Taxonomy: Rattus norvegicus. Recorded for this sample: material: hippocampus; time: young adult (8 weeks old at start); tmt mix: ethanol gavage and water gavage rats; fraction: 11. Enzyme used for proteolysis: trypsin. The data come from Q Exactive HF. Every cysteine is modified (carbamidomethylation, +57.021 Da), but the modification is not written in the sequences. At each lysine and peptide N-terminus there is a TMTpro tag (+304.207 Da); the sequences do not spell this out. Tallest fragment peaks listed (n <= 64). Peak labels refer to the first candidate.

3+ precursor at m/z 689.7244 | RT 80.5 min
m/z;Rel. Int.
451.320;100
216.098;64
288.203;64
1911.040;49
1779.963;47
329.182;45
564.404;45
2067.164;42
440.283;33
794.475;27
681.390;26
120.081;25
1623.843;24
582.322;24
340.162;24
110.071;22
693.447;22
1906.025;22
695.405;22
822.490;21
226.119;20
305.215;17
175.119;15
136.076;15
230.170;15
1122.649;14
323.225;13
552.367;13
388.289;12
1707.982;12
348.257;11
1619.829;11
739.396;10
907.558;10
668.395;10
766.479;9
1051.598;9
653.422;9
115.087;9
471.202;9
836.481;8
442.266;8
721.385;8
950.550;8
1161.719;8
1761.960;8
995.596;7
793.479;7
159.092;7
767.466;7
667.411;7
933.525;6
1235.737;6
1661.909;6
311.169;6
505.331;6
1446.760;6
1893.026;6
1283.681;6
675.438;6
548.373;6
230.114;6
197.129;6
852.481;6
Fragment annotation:
- 175.12: y1
- 288.20: y2
- 1661.91: y14
- 505.33: b2
- 668.40: b3
- 767.47: b4
- 1779.96: b13
- 1283.68: y11-17
- 836.48: b5-18
- 1761.96: b13-18
- 2067.16: precursor
- 136.08: imm(Y)
- 305.22: cleaved tag
Top candidate: TVYVSMIALERPDLR [moderate]